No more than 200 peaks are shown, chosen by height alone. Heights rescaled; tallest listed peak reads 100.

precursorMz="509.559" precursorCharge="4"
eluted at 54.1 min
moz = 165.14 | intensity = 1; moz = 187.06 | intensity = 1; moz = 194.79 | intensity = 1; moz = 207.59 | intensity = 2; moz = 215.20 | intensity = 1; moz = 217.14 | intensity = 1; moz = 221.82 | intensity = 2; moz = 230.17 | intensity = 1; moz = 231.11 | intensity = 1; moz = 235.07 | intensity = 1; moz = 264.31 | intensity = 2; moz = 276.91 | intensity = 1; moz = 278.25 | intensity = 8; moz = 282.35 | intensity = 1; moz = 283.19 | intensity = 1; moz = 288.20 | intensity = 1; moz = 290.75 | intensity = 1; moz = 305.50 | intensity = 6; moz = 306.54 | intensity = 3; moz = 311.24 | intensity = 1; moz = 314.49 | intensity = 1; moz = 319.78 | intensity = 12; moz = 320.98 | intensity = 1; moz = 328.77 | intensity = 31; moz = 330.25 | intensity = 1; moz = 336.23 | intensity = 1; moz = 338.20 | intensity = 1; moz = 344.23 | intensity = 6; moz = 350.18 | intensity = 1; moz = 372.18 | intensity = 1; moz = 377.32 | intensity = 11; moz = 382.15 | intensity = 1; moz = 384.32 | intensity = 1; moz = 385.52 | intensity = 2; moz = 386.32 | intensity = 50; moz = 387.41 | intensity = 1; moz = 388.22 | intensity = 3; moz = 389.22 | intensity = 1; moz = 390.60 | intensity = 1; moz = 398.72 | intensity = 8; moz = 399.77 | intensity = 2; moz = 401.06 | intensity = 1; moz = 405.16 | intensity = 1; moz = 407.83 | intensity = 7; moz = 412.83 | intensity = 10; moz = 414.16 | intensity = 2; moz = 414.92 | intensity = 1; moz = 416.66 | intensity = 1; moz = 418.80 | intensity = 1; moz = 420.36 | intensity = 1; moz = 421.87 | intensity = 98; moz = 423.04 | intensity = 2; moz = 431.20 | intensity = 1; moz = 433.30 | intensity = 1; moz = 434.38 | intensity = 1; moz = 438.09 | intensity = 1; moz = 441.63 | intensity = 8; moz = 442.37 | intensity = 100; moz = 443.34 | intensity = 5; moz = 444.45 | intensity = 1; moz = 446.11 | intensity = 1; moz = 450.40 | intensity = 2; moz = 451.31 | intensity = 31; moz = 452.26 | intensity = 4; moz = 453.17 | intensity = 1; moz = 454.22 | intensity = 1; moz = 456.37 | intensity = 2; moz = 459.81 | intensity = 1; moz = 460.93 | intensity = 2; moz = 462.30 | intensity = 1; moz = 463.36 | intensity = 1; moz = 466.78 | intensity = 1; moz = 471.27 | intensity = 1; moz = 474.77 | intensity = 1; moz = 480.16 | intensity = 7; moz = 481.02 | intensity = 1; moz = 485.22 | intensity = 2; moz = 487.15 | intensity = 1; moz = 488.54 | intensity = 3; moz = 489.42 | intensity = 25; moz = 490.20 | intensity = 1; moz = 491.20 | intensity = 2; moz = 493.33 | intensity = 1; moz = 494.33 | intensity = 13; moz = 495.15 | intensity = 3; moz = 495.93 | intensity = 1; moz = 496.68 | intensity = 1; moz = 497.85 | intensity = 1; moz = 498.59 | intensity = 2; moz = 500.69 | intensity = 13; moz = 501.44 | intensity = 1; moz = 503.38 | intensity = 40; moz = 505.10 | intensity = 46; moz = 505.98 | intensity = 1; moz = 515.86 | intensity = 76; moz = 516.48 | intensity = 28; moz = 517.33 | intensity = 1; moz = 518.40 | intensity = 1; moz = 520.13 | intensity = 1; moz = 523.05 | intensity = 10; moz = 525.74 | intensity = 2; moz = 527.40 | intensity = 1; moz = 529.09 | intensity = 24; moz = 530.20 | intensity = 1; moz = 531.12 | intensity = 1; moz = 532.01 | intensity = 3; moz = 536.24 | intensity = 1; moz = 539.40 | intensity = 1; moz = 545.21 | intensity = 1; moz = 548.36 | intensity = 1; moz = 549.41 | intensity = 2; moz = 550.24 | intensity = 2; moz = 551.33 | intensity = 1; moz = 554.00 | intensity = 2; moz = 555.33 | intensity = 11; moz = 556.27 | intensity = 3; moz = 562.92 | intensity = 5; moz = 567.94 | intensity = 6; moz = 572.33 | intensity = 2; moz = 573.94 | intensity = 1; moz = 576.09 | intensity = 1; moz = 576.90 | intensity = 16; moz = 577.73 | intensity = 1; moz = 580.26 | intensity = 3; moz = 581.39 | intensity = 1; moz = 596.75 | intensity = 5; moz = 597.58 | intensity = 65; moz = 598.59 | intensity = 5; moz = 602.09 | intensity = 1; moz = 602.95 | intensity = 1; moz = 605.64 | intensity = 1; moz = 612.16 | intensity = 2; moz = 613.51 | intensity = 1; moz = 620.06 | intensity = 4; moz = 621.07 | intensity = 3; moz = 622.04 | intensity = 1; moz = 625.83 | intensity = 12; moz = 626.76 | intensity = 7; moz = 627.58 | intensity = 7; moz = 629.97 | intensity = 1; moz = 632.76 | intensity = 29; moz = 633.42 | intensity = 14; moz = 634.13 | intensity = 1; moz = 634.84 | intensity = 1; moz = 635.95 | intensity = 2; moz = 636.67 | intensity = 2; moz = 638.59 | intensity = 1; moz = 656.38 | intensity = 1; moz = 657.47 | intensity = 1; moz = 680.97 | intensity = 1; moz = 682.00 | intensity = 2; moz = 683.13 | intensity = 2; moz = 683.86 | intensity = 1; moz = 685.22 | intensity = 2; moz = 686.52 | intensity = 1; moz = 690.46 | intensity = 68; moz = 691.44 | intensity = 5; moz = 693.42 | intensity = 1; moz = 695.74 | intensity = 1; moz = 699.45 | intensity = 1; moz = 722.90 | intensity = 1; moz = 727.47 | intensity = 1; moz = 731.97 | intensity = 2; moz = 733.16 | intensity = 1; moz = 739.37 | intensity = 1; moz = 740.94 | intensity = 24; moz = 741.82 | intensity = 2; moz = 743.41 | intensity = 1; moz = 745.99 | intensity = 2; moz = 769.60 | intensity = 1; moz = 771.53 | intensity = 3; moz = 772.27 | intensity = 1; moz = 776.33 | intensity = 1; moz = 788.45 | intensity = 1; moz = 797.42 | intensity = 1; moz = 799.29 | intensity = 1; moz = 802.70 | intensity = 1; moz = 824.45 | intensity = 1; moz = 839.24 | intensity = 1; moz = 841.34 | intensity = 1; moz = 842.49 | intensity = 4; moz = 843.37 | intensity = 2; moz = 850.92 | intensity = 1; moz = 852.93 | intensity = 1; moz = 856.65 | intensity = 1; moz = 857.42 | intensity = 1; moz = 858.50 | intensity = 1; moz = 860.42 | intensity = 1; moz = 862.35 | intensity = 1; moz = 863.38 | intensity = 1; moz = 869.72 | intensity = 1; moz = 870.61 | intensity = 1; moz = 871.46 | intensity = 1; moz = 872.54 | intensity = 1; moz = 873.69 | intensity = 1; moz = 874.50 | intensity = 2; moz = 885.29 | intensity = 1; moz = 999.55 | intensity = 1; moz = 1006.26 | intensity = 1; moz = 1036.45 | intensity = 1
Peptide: [TMTpro]-HLTDAYFK[TMTpro]K[TMTpro] [very strong]
Modified residues: a TMTpro tag on the N-terminus, a TMTpro tag on K8 and a TMTpro tag on K9; Chemical formula: C77[13C]21H154N16[15N]6O23; Monoisotopic mass: 2034.2084 Da; Source protein: Large ribosomal subunit protein eL6 (RPL6, Q02878); Position in protein: 211-219; Protein's organism: Homo sapiens; Measured neutral mass: 2034.207 Da; Residues the ladder does not order: none
Peak identities: b1^2 at 221.82, b2^2 at 278.25, b3^2 at 328.77, b4-H2O^2 at 377.32, b4^2 at 386.32, b5-H2O^2 at 412.83, b5^2 at 421.87, b1 or y2^2 at 442.37, y1 at 451.31, y1 13C at 452.26, b6-H2O^2 or y7^3 at 494.33, b6^2 at 503.38, precursor-H2O^4 at 505.10, y3^2 at 515.86, b8^3 at 529.09, b2 at 555.33, b2 13C at 556.27, b7^2 at 576.90, y4^2 at 597.58, y5^2 at 632.76, y6^2 at 690.46, y7^2 at 740.94, b4 at 771.53, b5 at 842.49, b5 13C at 843.37

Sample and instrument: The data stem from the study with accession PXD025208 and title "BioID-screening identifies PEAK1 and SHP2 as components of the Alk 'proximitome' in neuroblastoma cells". The biological source of the sample is Homo sapiens. The sample: strain: neuroblastoma cell line expressing inducible ALK-BirA*; material: cells; extract: streptavidin pull-down of biotinylated proteins. Digestion enzyme: trypsin. Acquisition details: instrument Orbitrap Fusion Lumos, fragmentation CID. Expect fragment mass errors of up to 0.5 m/z.